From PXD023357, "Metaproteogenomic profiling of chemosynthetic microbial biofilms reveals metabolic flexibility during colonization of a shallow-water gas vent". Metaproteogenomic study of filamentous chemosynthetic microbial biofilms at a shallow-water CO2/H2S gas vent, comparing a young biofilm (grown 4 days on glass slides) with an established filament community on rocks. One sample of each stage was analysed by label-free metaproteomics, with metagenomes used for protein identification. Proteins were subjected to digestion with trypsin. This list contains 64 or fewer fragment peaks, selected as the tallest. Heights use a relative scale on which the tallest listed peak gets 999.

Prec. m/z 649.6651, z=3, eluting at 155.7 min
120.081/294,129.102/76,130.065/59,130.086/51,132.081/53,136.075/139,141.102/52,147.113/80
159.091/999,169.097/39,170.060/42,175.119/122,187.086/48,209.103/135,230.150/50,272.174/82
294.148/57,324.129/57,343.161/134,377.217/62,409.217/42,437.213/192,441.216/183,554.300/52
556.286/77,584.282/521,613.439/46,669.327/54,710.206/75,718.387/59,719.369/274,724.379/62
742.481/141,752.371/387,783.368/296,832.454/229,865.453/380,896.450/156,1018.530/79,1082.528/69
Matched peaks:
  147.113 y1
  294.148 y2
  441.216 y3
  554.300 y4
  669.327 y5
  783.368 y6
  896.450 y7
  1082.528 y8
  209.103 b2
  324.129 b3
  437.213 b4
  584.282 b5
  752.371 b7
  865.453 b8
  129.102 y1-H2O
  130.086 y1-NH3
  230.150 y2-CH4SO
  377.217 y3-CH4SO
  719.369 y6-CH4SO
  832.454 y7-CH4SO
  1018.530 y8-CH4SO
  409.217 a4
  556.286 a5
  724.379 a7
  141.102 internal PA-CO
  169.097 internal PA
  343.161 internal LND
  120.081 imm(F)
  159.091 imm(W)
Ranking: {"AHDLFPALWLNDLFM[Oxidation]K": 0.55, "AHDLFPAIWLNDLFM[Oxidation]K": 0.40}
The I/L forms fit the peaks equally well.
Precursor neutral mass: 1945.973 Da